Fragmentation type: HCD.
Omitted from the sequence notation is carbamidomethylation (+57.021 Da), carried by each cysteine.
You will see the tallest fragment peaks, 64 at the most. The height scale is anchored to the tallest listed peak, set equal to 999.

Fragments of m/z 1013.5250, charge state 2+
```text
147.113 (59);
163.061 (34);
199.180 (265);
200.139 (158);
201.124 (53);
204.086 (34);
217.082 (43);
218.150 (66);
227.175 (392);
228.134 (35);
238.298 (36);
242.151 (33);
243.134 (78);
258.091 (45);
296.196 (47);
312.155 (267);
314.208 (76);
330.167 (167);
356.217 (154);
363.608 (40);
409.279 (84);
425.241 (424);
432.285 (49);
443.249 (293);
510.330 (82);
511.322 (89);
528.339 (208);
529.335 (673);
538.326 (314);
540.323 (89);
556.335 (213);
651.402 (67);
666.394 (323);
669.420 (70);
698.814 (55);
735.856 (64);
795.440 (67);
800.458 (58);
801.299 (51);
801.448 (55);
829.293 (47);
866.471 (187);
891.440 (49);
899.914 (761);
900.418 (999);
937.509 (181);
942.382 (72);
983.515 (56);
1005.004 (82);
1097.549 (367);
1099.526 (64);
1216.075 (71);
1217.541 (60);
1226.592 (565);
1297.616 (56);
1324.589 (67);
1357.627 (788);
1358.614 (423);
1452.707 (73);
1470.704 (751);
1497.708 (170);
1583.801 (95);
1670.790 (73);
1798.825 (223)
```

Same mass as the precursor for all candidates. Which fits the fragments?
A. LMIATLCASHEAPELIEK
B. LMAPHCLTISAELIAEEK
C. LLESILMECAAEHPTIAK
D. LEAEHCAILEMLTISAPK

C, namely LLESILMECAAEHPTIAK. Matched b and y ions by option: 1 for A, 1 for B, 21 for C and 4 for D.

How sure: 99%
Ion assignments: {"147.113": "y1", "199.180": "a2", "200.139": "y2-H2O", "201.124": "y2-NH3", "217.082": "int. ES", "218.150": "y2", "227.175": "b2", "243.134": "int. LE", "312.155": "int. LES-H2O", "314.208": "y3-NH3", "330.167": "int. LES", "356.217": "b3", "425.241": "b4-H2O", "432.285": "y4", "443.249": "b4", "511.322": "y5-H2O", "528.339": "a5", "529.335": "y5", "538.326": "b5-H2O", "556.335": "b5", "651.402": "b6-H2O", "666.394": "y6", "669.420": "b6", "735.856": "y13²⁺", "795.440": "y7", "800.458": "b7", "866.471": "y8", "891.440": "y16-H2O²⁺", "937.509": "y9", "1005.004": "parent-NH3²⁺", "1097.549": "y10", "1226.592": "y11", "1357.627": "y12", "1452.707": "y13-H2O", "1470.704": "y13", "1497.708": "b13", "1583.801": "y14"}